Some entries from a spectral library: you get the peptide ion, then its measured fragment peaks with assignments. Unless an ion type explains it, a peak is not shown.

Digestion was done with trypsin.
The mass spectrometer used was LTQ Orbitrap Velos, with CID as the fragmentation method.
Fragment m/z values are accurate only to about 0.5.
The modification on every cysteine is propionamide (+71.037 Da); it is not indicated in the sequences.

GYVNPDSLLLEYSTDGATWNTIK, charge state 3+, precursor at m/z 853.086
  [1053.72, 1.00] = y19-H2O++
  [1110.81, 0.70] = y20-H2O++
  [1197.24, 0.44] = b22-H2O++
  [762.54, 0.42] = y6
  [1062.47, 0.42] = y19++
  [890.66, 0.37] = y8
  [1201.57, 0.35] = b11
  [1119.63, 0.30] = y20++
  [833.66, 0.28] = y7
  [1044.72, 0.28] = a10
  [959.49, 0.27] = b9
  [1005.58, 0.26] = y9
  [1160.32, 0.24] = y21-H2O++
  [1072.66, 0.23] = b10
  [1206.35, 0.21] = b22++
  [1149.55, 0.21] = b21++
  [661.43, 0.20] = y5
  [1169.33, 0.18] = y21++
  [949.00, 0.17] = b18++
  [678.90, 0.16] = y12++
  [1106.70, 0.16] = y10
  [941.64, 0.14] = b9-H2O
Posterior probability: 0.99

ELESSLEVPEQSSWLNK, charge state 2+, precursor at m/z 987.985
  [1088.52, 1.00] = y9
  [1089.55, 0.42] = y9 iso1
  [887.39, 0.20] = b8
  [1187.58, 0.15] = y10
  [869.43, 0.12] = b8-H2O
  [1316.64, 0.11] = y11
  [1188.65, 0.09] = y10 iso1
  [888.44, 0.07] = b8 iso1
  [788.36, 0.07] = b7
  [770.31, 0.06] = b7-H2O
  [1317.70, 0.06] = y11 iso1
  [870.48, 0.04] = b8-H2O iso1
  [734.47, 0.03] = y6
  [1429.78, 0.03] = y12
  [789.40, 0.03] = b7 iso1
  [1071.65, 0.03] = y9-NH3
  [641.42, 0.02] = b6-H2O
  [867.17, 0.02] = y15++
  [1601.71, 0.02] = b14
  [1072.59, 0.02] = y9-NH3 iso1
  [1430.80, 0.02] = y12 iso1
  [647.38, 0.02] = y5
  [659.28, 0.01] = b6
  [771.22, 0.01] = b7-H2O iso1
Posterior probability: 0.99

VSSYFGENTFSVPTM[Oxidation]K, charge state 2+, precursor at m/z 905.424
  [492.24, 1.00] = y4
  [1300.56, 0.53] = b12-H2O
  [1318.59, 0.53] = b12
  [1301.59, 0.31] = b12-H2O iso1
  [1226.59, 0.30] = y11
  [1319.61, 0.25] = b12 iso1
  [678.37, 0.20] = y6
  [474.23, 0.14] = y4-H2O
  [1040.48, 0.14] = y9
  [1373.71, 0.12] = y12
  [825.35, 0.11] = y7
  [591.32, 0.10] = y5
  [1114.46, 0.09] = b10-H2O
  [1132.62, 0.08] = b10
  [1227.63, 0.07] = y11 iso1
  [1169.62, 0.07] = y10
  [493.23, 0.06] = y4 iso1
  [926.57, 0.06] = y8
  [812.54, 0.06] = y14++
  [1219.50, 0.05] = b11
  [803.50, 0.05] = y14-H2O++
  [1202.55, 0.05] = b11-NH3
  [884.46, 0.05] = b8
  [967.54, 0.05] = b9-H2O
  [1374.69, 0.04] = y12 iso1
  [985.46, 0.04] = b9
Posterior probability: 0.99

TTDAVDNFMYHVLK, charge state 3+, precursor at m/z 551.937
  [726.61, 1.00] = y12++
  [669.11, 0.12] = y11++
  [633.54, 0.09] = y10++
  [777.16, 0.08] = y13++
  [584.03, 0.07] = y9++
  [526.47, 0.05] = y8++
  [659.40, 0.04] = y5
  [488.36, 0.03] = b5
  [203.07, 0.03] = b2
  [790.57, 0.03] = y6
Posterior probability: 0.99

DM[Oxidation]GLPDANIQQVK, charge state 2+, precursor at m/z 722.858
  [1012.56, 1.00] = y9
  [1013.55, 0.36] = y9 iso1
  [433.12, 0.18] = b4
  [320.04, 0.15] = b3
  [405.16, 0.14] = a4
  [262.99, 0.05] = b2
  [1182.63, 0.04] = y11
  [302.02, 0.03] = b3-H2O
  [502.32, 0.02] = y4
  [943.44, 0.02] = b9
  [800.60, 0.02] = y7
  [615.30, 0.02] = y5
  [812.31, 0.02] = b8-H2O
  [1298.67, 0.02] = b12
  [1183.66, 0.02] = y11 iso1
  [1299.65, 0.02] = b12 iso1
  [1071.55, 0.02] = b10
Posterior probability: 0.99